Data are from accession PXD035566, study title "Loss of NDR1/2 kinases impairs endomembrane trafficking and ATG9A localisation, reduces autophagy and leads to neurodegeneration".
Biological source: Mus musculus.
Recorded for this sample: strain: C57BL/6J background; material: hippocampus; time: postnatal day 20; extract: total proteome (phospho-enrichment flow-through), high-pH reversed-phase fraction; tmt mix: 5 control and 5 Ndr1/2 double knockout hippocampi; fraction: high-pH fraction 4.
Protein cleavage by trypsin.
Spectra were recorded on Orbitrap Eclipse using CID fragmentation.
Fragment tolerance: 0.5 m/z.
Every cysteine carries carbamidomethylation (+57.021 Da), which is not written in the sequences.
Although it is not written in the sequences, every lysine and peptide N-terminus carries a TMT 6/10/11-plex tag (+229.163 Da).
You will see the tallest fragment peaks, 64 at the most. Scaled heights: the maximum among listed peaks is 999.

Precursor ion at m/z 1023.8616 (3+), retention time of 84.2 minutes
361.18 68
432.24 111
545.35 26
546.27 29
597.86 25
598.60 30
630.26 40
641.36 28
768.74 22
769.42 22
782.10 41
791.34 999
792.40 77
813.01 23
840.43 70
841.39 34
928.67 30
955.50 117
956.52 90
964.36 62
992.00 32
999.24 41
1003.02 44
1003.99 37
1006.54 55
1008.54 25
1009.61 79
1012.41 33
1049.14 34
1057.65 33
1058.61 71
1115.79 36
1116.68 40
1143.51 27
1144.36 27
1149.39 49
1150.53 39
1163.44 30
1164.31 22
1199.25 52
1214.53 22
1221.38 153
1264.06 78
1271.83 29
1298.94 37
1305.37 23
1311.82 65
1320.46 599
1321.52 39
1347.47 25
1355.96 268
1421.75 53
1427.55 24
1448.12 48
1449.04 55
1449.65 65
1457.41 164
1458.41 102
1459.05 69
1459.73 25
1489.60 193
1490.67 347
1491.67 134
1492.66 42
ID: MAPTPIPTRSPSDSSTASTPIAEQIER
Confidence: confident, 99%
Elemental formula: C127[13C]4H218N35[15N]O46S
Theoretical neutral mass: 3068.5651 Da
Precursor mass error: -0.7 ppm
Matched intensity: 34%
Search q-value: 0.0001
Organism: Mus musculus
Precursor neutral mass: 3068.563 Da
Order not fixed by the main ion series: P3-T4, P5-R9, P11-D13, S14-T16, S18-T19, P20-E23, Q24-E26
Identified fragments: {"b1": 361.18, "b2": 432.24, "y4": 545.35, "b9++": 597.86, "b4": 630.26, "b10++": 641.36, "b13++": 791.34, "b16++": 928.67, "y8": 955.50, "y8 isotope": 956.52, "y10": 1143.51, "y11": 1214.53, "b26++": 1448.12, "y14": 1489.60}